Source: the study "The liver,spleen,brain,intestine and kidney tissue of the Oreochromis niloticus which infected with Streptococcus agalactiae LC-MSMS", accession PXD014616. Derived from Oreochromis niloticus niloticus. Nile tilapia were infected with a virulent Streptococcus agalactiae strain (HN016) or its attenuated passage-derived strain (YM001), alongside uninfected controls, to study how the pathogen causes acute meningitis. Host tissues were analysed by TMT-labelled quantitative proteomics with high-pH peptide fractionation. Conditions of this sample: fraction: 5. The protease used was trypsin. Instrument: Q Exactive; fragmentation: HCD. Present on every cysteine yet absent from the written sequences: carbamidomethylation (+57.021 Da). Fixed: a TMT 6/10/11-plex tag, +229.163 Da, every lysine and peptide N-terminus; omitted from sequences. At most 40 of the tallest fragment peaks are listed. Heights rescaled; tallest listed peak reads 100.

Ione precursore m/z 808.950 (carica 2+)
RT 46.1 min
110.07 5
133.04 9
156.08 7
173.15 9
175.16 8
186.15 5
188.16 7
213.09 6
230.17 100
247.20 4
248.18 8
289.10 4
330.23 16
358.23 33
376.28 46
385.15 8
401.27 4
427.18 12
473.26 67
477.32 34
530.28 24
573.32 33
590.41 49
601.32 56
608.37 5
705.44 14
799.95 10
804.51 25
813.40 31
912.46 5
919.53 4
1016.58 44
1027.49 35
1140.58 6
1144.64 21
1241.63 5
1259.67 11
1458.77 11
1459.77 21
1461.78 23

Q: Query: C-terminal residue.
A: Lysine, K.

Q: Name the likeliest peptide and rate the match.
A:
* QDGAPDVDITK, 99%

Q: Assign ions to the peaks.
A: 230.17 = intact tag, 473.26 = b2, 601.32 = b4, 590.41 = y3, 376.28 = y1, 1016.58 = y7, 1027.49 = b8, 477.32 = y2, 358.23 = b1, 573.32 = a4, 813.40 = b6, 804.51 = y5, 530.28 = b3, 1144.64 = y9, 330.23 = a1, 705.44 = y4, 427.18 = int(PDVD), 1259.67 = y10, 799.95 = p-H2O(2+), 213.09 = int(PD), 1140.58 = b9, 912.46 = b7, 1241.63 = b10, 919.53 = y6

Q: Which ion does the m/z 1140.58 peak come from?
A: That peak, m/z 1140.58, is b9: the first 9 residues (QDGAPDVDI), charge 1+.

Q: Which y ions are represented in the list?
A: y1, y2, y3, y4, y5, y6, y7, y9 and y10.

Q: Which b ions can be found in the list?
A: b1, b2, b3, b4, b6, b7, b8, b9 and b10.

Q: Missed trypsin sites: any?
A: Missed cleavages: none.